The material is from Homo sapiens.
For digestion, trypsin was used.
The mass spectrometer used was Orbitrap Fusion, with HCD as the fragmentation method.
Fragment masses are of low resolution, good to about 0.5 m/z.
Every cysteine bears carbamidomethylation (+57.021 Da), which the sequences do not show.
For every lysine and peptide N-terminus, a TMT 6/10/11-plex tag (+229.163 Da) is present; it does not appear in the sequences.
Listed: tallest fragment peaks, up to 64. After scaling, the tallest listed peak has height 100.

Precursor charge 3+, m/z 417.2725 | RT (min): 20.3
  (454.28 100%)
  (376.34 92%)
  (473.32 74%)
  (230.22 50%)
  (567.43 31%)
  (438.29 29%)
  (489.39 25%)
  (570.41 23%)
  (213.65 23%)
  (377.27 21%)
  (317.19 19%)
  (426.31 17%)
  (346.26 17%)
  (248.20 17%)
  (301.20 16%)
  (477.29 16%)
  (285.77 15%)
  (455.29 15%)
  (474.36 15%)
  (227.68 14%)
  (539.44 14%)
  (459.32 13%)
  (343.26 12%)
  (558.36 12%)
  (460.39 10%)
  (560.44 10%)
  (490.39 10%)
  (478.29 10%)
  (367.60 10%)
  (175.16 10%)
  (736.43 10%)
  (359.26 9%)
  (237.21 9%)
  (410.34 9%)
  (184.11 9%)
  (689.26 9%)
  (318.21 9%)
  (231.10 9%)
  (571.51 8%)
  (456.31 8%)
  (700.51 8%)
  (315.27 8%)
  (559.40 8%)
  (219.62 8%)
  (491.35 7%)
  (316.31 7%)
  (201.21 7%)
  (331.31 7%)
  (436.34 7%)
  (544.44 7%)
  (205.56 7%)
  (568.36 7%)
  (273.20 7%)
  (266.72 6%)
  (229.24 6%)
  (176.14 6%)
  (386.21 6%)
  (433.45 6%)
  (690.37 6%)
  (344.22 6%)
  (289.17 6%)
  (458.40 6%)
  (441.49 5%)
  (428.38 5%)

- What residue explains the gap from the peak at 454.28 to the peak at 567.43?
  The two peaks differ by 113.15; this matches leucine or isoleucine (L/I), residue mass 113.08.

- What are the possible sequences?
  SHILPPK (95%)

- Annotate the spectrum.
  454.28 -> b2, 376.34 -> y1, 473.32 -> y2, 567.43 -> b3, 570.41 -> y3, 377.27 -> y1 iso1, 317.19 -> b1, 426.31 -> a2, 285.77 -> y3^2, 455.29 -> b2 iso1, 474.36 -> y2 iso1, 227.68 -> b2^2, 539.44 -> a3, 359.26 -> y1-NH3, 237.21 -> y2^2, 571.51 -> y3 iso1, 436.34 -> b2-H2O, 568.36 -> b3 iso1, 289.17 -> a1